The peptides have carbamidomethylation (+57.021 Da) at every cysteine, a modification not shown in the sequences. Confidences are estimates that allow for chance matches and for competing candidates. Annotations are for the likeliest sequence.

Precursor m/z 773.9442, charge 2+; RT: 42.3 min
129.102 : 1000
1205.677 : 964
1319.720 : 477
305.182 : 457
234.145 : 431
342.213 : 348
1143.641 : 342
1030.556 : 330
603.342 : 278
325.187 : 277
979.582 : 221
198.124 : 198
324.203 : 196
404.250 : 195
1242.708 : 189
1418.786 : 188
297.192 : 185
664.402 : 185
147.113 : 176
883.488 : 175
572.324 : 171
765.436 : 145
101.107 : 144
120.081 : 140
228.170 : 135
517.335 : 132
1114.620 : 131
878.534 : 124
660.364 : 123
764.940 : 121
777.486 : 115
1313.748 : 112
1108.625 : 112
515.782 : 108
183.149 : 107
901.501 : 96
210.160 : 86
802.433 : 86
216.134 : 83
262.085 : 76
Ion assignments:
101.107: a1
120.081: immonium F
129.102: y1-H2O
147.113: y1
210.160: b2-H2O
216.134: y2-H2O
228.170: b2
234.145: y2
305.182: y3
324.203: b3-H2O
325.187: b3-NH3
342.213: b3
404.250: y4
515.782: b9++
517.335: y5
572.324: b10++
603.342: y11++
660.364: y12++
664.402: y6
764.940: parent-H2O++
765.436: parent-NH3++
777.486: y7
878.534: y8
883.488: b8
979.582: y9
1030.556: b9
1108.625: y10
1143.641: b10
1205.677: y11
1242.708: b11
1313.748: b12
1319.720: y12
1418.786: y13
Putative peptide: KVNPETTLFLVASK (99%)
Chemical formula: C71H119N17O21 | Calculated mass: 1545.8766 Da | Precursor error: -1.8 ppm | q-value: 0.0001 | Order not shown by the fragments: none

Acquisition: Digestion: trypsin. Acquired on Orbitrap Exploris 480 with HCD.